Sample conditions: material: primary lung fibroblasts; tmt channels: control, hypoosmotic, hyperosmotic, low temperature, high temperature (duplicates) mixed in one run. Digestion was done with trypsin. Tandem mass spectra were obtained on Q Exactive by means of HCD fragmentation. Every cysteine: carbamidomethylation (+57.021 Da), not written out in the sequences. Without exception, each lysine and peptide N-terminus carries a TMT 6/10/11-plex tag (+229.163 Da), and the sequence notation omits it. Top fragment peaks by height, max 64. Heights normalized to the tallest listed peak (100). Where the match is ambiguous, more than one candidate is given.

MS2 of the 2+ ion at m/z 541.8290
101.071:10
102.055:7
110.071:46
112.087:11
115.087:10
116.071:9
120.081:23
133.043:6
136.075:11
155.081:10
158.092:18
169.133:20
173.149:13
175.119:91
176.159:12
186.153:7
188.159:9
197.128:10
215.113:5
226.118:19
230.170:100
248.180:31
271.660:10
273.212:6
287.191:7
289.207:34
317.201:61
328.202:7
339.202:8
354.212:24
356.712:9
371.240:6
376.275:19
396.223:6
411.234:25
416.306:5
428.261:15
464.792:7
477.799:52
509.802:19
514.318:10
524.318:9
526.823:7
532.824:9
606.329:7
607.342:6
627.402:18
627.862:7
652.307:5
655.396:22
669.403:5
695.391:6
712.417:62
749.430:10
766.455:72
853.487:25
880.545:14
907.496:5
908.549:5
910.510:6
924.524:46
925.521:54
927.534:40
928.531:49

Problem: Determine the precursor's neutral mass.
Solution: In daltons, 1081.643, from (m/z − 1.00728) × 2.

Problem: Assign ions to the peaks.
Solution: 175.119 -> y1 +R | 371.240 -> y3 +PV | 428.261 -> y4 +G | 669.403 -> y6 +QL | 766.455 -> y7 +P | 317.201 -> b1 +S | 655.396 -> b4 +PQL | 712.417 -> b5 +G | 158.092 -> y1-NH3 | 354.212 -> y3-NH3 | 411.234 -> y4-NH3 | 524.318 -> y5-NH3 | 749.430 -> y7-NH3 | 695.391 -> b5-NH3 | 289.207 -> a1 | 514.318 -> a3 | 627.402 -> a4 | 532.824 -> precursor-H2O 2+ | 339.202 -> int. PQL | 396.223 -> int. PQLG | 101.071 -> Q immonium | 112.087 -> R-NH3 immonium | 230.170 -> whole tag

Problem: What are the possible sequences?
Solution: {"SPQLGPVR": "very high"}

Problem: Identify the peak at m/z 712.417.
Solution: The signal at m/z 712.417 is annotated b5: the first 5 residues (SPQLG), charge 1+.

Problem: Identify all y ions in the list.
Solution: y1, y3, y4, y6 and y7.

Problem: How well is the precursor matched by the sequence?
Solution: Since the calculated m/z is 541.8296, the error works out to -1.1 ppm.